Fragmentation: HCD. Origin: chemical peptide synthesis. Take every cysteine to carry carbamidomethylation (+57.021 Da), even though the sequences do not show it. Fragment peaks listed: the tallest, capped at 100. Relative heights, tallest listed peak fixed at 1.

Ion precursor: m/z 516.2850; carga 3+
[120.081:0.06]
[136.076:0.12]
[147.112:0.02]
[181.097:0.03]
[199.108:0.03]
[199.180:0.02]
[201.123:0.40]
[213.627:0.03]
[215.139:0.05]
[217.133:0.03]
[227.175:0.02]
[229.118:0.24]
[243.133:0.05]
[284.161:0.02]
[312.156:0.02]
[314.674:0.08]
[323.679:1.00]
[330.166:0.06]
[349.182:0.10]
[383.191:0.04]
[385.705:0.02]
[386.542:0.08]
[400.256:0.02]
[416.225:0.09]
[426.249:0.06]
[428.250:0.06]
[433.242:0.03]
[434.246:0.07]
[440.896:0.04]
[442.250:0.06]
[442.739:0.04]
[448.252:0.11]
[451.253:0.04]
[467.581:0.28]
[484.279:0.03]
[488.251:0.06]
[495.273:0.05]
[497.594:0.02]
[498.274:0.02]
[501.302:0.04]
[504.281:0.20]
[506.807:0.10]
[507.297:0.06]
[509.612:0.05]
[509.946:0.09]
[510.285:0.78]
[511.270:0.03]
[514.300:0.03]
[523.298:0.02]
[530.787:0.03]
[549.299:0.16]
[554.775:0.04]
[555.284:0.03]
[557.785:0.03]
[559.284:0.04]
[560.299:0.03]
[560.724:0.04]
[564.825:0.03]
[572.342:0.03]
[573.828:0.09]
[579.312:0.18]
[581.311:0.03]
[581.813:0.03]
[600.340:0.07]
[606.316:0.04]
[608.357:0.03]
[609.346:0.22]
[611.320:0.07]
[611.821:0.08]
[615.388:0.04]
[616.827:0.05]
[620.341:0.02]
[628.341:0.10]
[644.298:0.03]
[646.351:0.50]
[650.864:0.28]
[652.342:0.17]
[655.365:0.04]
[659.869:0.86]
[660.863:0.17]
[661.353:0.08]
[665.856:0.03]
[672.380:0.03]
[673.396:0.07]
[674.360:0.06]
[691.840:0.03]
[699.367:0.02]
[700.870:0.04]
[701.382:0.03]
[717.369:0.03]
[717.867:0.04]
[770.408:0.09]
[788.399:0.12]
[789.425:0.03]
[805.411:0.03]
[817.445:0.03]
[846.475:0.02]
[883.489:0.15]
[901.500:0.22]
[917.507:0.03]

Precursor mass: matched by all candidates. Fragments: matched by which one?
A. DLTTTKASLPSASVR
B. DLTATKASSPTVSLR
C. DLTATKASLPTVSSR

Pick C, DLTATKASLPTVSSR. Ion types: b and y; matched: 4 for A, 9 for B and 16 for C.

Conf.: high
Annotation: 181.097: internal PT-H2O, 199.108: internal PT, 201.123: a(2), 215.139: internal LT, 229.118: b(2), 312.156: b(3)-H2O, 314.674: y(6)-H2O²⁺, 323.679: y(6)²⁺, 330.166: b(3), 349.182: y(3), 383.191: b(4)-H2O, 385.705: b(8)-H2O²⁺, 400.256: internal KASL, 442.250: b(9)-H2O²⁺, 442.739: b(9)-NH3²⁺, 448.252: y(4), 451.253: b(9)²⁺, 510.285: precursor-H2O³⁺, 514.300: y(10)-H2O²⁺, 523.298: y(10)²⁺, 549.299: y(5), 564.825: y(11)-H2O²⁺, 573.828: y(11)²⁺, 600.340: y(12)-H2O²⁺, 609.346: y(12)²⁺, 628.341: y(6)-H2O, 646.351: y(6), 650.864: y(13)-H2O²⁺, 659.869: y(13)²⁺, 701.382: b(7), 770.408: b(8)-H2O, 846.475: y(8), 883.489: b(9)-H2O, 901.500: b(9), 917.507: y(9)